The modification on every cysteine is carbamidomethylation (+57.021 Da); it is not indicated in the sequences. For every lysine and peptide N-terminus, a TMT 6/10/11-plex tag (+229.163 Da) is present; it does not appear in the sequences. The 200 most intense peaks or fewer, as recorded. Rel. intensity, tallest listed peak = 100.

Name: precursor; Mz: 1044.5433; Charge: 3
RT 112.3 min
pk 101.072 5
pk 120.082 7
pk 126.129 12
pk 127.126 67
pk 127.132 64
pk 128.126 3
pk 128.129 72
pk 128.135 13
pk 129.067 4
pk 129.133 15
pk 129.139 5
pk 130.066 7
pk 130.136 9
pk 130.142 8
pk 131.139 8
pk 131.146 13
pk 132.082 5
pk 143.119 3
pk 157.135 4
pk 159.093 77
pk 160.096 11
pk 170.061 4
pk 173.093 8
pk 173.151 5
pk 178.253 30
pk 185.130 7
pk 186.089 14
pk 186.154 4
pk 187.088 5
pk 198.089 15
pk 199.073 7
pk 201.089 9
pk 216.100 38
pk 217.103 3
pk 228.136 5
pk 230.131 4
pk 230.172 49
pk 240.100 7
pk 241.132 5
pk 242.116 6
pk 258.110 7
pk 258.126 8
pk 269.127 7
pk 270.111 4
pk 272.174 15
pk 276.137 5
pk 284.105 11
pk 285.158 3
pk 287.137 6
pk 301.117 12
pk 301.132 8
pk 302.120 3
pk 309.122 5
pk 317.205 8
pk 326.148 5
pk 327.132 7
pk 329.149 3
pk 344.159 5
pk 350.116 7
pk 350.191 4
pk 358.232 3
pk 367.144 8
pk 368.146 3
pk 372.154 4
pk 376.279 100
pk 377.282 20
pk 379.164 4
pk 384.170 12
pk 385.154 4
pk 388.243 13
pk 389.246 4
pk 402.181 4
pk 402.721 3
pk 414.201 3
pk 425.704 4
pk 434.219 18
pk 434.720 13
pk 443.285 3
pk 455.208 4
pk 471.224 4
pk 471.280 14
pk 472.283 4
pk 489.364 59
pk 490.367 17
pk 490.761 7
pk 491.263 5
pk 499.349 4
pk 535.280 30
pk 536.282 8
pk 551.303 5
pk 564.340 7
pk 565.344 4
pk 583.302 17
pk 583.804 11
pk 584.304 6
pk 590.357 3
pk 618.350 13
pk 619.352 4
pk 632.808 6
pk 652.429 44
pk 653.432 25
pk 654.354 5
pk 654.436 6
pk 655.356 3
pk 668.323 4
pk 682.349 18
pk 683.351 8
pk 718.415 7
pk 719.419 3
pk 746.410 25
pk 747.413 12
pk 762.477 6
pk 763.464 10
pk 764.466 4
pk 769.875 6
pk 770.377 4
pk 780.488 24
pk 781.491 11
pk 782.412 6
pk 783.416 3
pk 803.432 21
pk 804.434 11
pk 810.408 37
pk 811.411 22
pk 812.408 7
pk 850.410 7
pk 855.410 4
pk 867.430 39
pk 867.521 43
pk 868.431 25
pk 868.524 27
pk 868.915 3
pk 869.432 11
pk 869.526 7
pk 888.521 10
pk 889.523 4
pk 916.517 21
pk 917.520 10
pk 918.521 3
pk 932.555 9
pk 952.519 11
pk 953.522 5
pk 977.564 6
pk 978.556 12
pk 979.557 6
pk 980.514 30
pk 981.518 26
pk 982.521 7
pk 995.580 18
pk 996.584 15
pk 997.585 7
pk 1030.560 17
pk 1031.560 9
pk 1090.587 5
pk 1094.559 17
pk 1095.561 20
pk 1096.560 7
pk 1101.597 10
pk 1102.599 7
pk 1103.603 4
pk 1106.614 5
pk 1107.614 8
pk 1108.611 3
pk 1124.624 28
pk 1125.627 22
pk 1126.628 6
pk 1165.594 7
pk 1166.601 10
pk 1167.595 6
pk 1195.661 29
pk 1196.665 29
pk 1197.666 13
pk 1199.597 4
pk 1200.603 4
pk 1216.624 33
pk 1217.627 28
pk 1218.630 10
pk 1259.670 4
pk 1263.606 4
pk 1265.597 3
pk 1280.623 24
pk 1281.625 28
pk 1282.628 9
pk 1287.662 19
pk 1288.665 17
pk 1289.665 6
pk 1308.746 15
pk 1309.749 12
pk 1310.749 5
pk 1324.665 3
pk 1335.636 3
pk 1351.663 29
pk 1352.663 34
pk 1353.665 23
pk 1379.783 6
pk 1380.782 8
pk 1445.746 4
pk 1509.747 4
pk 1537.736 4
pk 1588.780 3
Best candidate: SAM(ox)FQGLNADAWNTALAEQSQYLK [very strong, 99%]
Modified residues: oxidation on M3
Theoretical neutral mass: 3130.5799 Da
Precursor error: +9.0 ppm
Matched intensity: 83%
Bonds covered: 22 of 23
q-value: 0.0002
Order taken from the database: N13-T14
Explained peaks:
376.279,y1
159.093,imm(W)
128.129,reporter
127.126,reporter
127.132,reporter
489.364,y2
230.172,tag ion
652.429,y3
867.521,y5
867.430,b6
216.100,internal NT
810.408,b5
1352.663,b11 iso1
1216.624,y20-H2O^2
980.514,b7
535.280,b3
1196.665,y8 iso1
1351.663,b11
1195.661,y8
1124.624,y7
1281.625,b10 iso1
868.524,y5 iso1
981.518,b7 iso1
653.432,y3 iso1
746.410,b5-CH4SO
868.431,b6 iso1
1280.623,b10
780.488,y4
1353.665,b11 iso2
1125.627,y7 iso1
811.411,b5 iso1
803.432,b6-CH4SO
916.517,b7-CH4SO
377.282,y1 iso1
1095.561,b8 iso1
1287.662,b11-CH4SO
682.349,b4
995.580,y6
490.367,y2 iso1
1030.560,b8-CH4SO
1288.665,b11-CH4SO iso1
1094.559,b8
996.584,y6 iso1
198.089,internal NT-H2O
1308.746,y9
129.133,reporter
471.280,b3-CH4SO
186.089,internal QG
388.243,b2
131.146,reporter
1197.666,y8 iso2
618.350,b4-CH4SO
128.135,reporter
1309.749,y9 iso1
126.129,reporter
301.117,internal NAD
747.413,b5-CH4SO iso1
384.170,internal WNT-H2O
978.556,y6-NH3
952.519,a7
781.491,y4 iso1
160.096,imm(W) iso1
804.434,b6-CH4SO iso1
869.432,b6 iso2
1101.597,b9-CH4SO
917.520,b7-CH4SO iso1
763.464,y4-NH3
130.136,reporter
201.089,internal AE
1031.560,b8-CH4SO iso1
1282.628,b10 iso2
1380.782,y10 iso1
317.205,b1
683.351,b4 iso1
258.126,internal AW
536.282,b3 iso1
301.132,internal WN
131.139,reporter
173.093,internal TA
130.142,reporter
1102.599,b9-CH4SO iso1
997.585,y6 iso2
1096.560,b8 iso2
982.521,b7 iso2
258.110,internal EQ
269.127,internal NTA-H2O
812.408,b5 iso2
120.082,imm(F)
1165.594,b9
869.526,y5 iso2
240.100,internal EQ-H2O
850.410,b6-NH3
185.130,internal AL
762.477,y4-H2O
979.557,y6-NH3 iso1
1379.783,y10
654.436,y3 iso2
782.412,a5
1289.665,b11-CH4SO iso2
1126.628,y7 iso2
977.564,y6-H2O
287.137,internal NTA
344.159,internal QSQ
1310.749,y9 iso2
129.139,reporter
953.522,a7 iso1
101.072,imm(Q)
326.148,internal QSQ-H2O
654.354,a4
1106.614,y7-H2O
276.137,internal FQ
228.136,internal LN
372.154,internal NADA
157.135,internal AL-CO
764.466,y4-NH3 iso1
230.131,internal AW-CO
619.352,b4-CH4SO iso1
472.283,b3-CH4SO iso1
1537.736,b12
402.181,internal WNT
1103.603,b9-CH4SO iso2
1263.606,b10-NH3
389.246,b2 iso1
1509.747,a12
379.164,internal SQY
918.521,b7-CH4SO iso2
285.158,internal GLN
414.201,internal LNAD
128.126,reporter
783.416,a5 iso1
655.356,a4 iso1
329.149,internal AEQ
217.103,internal NT iso1
302.120,internal NAD iso1

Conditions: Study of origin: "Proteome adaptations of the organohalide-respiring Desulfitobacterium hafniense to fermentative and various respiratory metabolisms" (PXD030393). Origin (species): Desulfitobacterium hafniense DCB-2. The proteins had been digested by trypsin. Spectra were acquired by HCD fragmentation; the instrument was Orbitrap Fusion Lumos.